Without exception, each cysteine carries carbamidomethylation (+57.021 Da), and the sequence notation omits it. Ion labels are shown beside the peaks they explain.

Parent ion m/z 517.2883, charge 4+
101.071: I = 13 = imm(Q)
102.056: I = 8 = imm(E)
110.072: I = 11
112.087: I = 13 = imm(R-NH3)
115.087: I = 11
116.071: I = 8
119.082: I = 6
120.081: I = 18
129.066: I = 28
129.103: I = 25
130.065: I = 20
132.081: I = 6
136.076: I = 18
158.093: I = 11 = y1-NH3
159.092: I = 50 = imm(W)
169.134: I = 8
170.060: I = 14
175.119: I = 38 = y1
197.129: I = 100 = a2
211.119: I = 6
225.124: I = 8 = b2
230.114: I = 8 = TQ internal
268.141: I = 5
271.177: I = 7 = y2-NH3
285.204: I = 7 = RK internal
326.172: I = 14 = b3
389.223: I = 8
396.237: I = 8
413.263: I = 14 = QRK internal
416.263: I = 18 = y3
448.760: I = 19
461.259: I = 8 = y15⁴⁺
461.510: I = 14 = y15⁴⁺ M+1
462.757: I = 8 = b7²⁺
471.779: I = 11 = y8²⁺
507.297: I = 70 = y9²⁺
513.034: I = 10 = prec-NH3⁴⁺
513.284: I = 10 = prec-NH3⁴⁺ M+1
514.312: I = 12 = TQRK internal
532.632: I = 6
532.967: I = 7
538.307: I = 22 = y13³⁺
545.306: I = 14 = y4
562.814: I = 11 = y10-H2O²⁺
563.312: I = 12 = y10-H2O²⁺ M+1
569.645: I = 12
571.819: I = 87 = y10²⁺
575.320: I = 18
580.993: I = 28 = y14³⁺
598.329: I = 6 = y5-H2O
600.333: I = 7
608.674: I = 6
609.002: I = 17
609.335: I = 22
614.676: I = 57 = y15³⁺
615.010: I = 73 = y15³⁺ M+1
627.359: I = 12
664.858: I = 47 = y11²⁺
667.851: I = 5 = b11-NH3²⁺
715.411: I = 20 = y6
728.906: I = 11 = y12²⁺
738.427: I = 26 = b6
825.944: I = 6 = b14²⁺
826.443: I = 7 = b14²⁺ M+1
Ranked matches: {"[-17.0265]-QITQRKWEAARVAEQLR": "very strong, 99%"}
Modifications: cyclisation to pyroglutamate on the N-terminus; Chemical formula: C90H148N30O26; Calculated mass: 2065.1181 Da; Mass error: +2.9 ppm; Intensity explained: 73%; Bond coverage: 12 of 16; Stretches of unproven order: Q1-I2, A10-R11, V12-A13, Q15-L16

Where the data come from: Organism(s): Homo sapiens. Fragmentation was done with HCD.